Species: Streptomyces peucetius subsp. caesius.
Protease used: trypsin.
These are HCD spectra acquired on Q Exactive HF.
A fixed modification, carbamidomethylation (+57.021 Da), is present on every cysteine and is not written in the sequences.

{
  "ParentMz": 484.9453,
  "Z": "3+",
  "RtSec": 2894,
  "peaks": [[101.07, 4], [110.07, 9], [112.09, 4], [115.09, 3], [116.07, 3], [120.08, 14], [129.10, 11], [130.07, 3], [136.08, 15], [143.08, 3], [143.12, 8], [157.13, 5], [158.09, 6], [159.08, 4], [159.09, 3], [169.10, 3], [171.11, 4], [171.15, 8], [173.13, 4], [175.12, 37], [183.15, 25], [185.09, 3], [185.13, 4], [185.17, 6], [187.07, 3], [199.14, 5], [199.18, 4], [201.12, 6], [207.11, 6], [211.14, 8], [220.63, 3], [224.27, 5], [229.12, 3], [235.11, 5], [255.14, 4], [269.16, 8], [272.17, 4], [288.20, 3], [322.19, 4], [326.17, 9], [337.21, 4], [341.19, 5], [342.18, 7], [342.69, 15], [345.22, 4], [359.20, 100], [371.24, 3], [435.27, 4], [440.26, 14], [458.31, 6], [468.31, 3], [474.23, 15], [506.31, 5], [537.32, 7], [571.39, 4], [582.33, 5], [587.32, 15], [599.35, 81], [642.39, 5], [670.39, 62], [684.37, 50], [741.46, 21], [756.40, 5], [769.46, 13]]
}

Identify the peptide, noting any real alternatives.
#1 RTLLDAVPLDPSR (confidence 0.99)

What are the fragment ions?
ion	m/z
y1	175.12
y3	359.20
y4	474.23
y5	587.32
y6	684.37
y6++	342.69
b3	371.24
b5	599.35
b6	670.39
b7	769.46
y1-NH3	158.09
y3-H2O	341.19
y3-NH3	342.18
b5-NH3	582.33
a6	642.39
a7	741.46
int. AV-CO	143.12
int. DA-CO	159.08
int. AV	171.11
int. PL-CO	183.15
int. PS	185.09
int. DA	187.07
int. LD-CO	201.12
int. PL	211.14
int. LD	229.12
int. PLD	326.17
immonium R-NH3	112.09

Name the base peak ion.
That's y3 at m/z 359.20, in other words the last 3 residues (PSR), charge 1+.

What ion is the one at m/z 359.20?
The signal at m/z 359.20 is annotated y3: the last 3 residues (PSR), charge 1+.